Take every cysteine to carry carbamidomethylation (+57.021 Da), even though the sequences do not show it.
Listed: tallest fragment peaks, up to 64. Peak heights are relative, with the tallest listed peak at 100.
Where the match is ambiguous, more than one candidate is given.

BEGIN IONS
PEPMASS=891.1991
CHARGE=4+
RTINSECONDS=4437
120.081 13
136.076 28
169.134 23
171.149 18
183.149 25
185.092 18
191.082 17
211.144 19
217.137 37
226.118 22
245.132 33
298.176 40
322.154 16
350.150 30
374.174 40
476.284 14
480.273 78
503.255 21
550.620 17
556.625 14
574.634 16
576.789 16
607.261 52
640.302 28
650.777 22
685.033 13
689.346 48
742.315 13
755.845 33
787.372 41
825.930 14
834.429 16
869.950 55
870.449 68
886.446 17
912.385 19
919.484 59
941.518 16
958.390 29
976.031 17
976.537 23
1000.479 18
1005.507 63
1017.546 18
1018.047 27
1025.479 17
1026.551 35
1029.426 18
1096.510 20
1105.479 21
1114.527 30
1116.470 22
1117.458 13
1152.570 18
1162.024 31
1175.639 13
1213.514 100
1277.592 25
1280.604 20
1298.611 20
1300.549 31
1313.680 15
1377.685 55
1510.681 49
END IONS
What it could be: {"VVSKRPEFFTFGGNTAVLTPLSPSASENCSAYK": "90%"}
Mods: only the fixed ones
Monoisotopic mass: 3560.7610 Da
Error: +1.8 ppm
Matched intensity: 44%
Protein: Trafficking protein particle complex subunit 8 (TRAPPC8, Q9Y2L5)
Species: Homo sapiens
Residues whose order the peaks leave open: V1-T15, P20-L21, S26-E27, N28-K33
Marked peaks: [(742.315, "y6"), (958.390, "y8 +SE"), (1029.426, "y9 +A"), (1116.470, "y10 +S"), (1213.514, "y11 +P"), (607.261, "y11++"), (1300.549, "y12 +S"), (650.777, "y12++"), (1510.681, "y14 +PL"), (755.845, "y14++"), (834.429, "b15++"), (556.625, "b15+++"), (869.950, "b16++ +A"), (919.484, "b17++ +V"), (976.031, "b18++ +L"), (1026.551, "b19++ +T"), (1017.546, "b19-H2O++"), (1018.047, "b19-NH3++"), (171.149, "a2"), (298.176, "int(PLS)"), (120.081, "immonium F"), (136.076, "immonium Y"), (870.449, "b16++ M+1"), (976.537, "b18++ M+1")]

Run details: The sample is from Homo sapiens. Conditions of this sample: extract: whole proteome; method: triplex SILAC (light/medium/heavy), basic reversed-phase fractionation, Q Exactive; silac mix: light DMSO, medium lenalidomide 1 uM, heavy lenalidomide 10 uM; fraction: 03. Digestion of the proteins employed trypsin. Ion dissociation was performed by HCD.